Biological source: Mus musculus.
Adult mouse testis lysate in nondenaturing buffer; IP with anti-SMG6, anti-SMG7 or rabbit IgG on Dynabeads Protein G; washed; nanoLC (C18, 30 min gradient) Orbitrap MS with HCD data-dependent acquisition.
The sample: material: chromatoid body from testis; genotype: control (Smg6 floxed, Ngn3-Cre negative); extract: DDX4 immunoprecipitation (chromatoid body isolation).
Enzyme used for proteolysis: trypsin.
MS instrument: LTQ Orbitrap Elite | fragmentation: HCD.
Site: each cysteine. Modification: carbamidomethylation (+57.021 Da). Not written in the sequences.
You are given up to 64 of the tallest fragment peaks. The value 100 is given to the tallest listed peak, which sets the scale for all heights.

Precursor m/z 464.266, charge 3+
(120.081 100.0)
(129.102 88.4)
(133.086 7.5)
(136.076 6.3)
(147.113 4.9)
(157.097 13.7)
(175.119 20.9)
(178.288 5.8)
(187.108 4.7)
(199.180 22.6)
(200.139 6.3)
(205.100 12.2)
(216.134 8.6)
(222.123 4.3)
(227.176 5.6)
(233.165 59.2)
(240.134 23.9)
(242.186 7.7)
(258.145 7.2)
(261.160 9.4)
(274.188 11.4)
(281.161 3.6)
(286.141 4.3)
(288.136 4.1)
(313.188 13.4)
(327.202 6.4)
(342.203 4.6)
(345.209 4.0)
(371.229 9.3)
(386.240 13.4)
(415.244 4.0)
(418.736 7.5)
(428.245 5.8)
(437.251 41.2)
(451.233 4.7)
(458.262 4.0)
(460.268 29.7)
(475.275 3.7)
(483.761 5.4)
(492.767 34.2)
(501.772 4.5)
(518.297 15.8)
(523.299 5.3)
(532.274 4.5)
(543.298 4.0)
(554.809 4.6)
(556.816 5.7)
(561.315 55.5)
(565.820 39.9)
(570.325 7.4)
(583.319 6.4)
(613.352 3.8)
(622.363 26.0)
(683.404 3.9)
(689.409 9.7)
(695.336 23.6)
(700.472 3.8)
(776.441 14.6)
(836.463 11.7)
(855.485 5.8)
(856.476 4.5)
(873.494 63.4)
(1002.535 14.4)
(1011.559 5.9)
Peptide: FLKEPSKTWVR
How sure: confident
Other contenders: none close
Cleavages seen: 10 of 10
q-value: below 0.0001
Source protein: Protein maelstrom homolog (Mael, Q8BVN9)
Observed mass: 1389.776 Da
Matched peaks:
(120.081 100.0) <imm F>
(129.102 88.4) <?>
(133.086 7.5) <?>
(136.076 6.3) <?>
(147.113 4.9) <?>
(157.097 13.7) <?>
(175.119 20.9) <y1>
(178.288 5.8) <?>
(187.108 4.7) <?>
(199.180 22.6) <?>
(200.139 6.3) <?>
(205.100 12.2) <?>
(216.134 8.6) <int(SK)>
(222.123 4.3) <y3-NH3²⁺>
(227.176 5.6) <?>
(233.165 59.2) <a2>
(240.134 23.9) <int(KE-H2O)>
(242.186 7.7) <int(LK)>
(258.145 7.2) <int(KE)>
(261.160 9.4) <b2>
(274.188 11.4) <y2>
(281.161 3.6) <y4²⁺>
(286.141 4.3) <?>
(288.136 4.1) <int(TW)>
(313.188 13.4) <int(PSK)>
(327.202 6.4) <?>
(342.203 4.6) <?>
(345.209 4.0) <y5²⁺>
(371.229 9.3) <int(LKE)>
(386.240 13.4) <?>
(415.244 4.0) <y10³⁺>
(418.736 7.5) <?>
(428.245 5.8) <y7-H2O²⁺>
(437.251 41.2) <y7²⁺>
(451.233 4.7) <?>
(458.262 4.0) <p-H2O³⁺>
(460.268 29.7) <y3>
(475.275 3.7) <?>
(483.761 5.4) <?>
(492.767 34.2) <y8-H2O²⁺>
(501.772 4.5) <y8²⁺>
(518.297 15.8) <b4>
(523.299 5.3) <?>
(532.274 4.5) <?>
(543.298 4.0) <?>
(554.809 4.6) <?>
(556.816 5.7) <y9-H2O²⁺>
(561.315 55.5) <y4>
(565.820 39.9) <y9²⁺>
(570.325 7.4) <?>
(583.319 6.4) <?>
(613.352 3.8) <y10-H2O²⁺>
(622.363 26.0) <y10²⁺>
(683.404 3.9) <?>
(689.409 9.7) <y5>
(695.336 23.6) <?>
(700.472 3.8) <?>
(776.441 14.6) <y6>
(836.463 11.7) <?>
(855.485 5.8) <y7-H2O>
(856.476 4.5) <y7-NH3>
(873.494 63.4) <y7>
(1002.535 14.4) <y8>
(1011.559 5.9) <?>